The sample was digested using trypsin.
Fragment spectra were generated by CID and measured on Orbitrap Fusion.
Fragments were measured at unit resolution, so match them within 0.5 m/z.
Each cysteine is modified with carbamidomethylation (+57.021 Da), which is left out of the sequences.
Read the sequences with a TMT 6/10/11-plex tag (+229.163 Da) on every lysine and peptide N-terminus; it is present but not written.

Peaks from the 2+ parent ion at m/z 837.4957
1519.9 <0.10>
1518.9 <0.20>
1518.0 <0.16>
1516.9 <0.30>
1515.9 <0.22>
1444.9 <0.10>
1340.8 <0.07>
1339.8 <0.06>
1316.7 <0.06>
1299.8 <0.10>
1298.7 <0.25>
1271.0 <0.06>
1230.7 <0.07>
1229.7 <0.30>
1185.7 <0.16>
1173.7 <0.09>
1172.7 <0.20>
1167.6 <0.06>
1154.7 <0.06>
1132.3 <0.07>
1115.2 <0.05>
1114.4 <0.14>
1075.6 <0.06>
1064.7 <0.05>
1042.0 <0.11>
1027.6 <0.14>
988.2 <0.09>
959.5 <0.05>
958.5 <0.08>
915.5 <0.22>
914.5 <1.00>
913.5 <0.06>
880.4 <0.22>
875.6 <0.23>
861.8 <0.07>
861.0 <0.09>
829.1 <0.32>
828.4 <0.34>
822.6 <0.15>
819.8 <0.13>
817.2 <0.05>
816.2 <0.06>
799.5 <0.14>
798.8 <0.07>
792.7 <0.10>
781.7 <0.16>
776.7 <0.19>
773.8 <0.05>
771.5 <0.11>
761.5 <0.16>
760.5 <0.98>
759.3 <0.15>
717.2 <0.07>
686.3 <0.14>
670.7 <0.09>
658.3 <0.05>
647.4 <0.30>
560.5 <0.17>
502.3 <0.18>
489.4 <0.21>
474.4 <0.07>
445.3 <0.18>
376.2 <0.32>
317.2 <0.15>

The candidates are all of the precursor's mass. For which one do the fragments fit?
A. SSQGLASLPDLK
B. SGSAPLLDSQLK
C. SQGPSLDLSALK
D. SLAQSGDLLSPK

Answer: C (SQGPSLDLSALK).

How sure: 0.99
Annotation: 376.2 = y1, 489.4 = y2, 560.5 = y3, 647.4 = y4, 760.5 = y5, 875.6 = y6, 1075.6 = y8, 1172.7 = y9, 1229.7 = y10, 317.2 = b1, 445.3 = b2, 502.3 = b3, 686.3 = b5, 799.5 = b6, 914.5 = b7, 1027.6 = b8, 1185.7 = b10, 1298.7 = b11, 1154.7 = y9-H2O, 1339.8 = y11-H2O, 1340.8 = y11-NH3, 1167.6 = b10-H2O, 474.4 = a3, 658.3 = a5, 771.5 = a6, 828.4 = parent-H2O++, 761.5 = y5 isotope, 915.5 = b7 isotope, 1173.7 = y9 isotope, 1230.7 = y10 isotope, 1299.8 = b11 isotope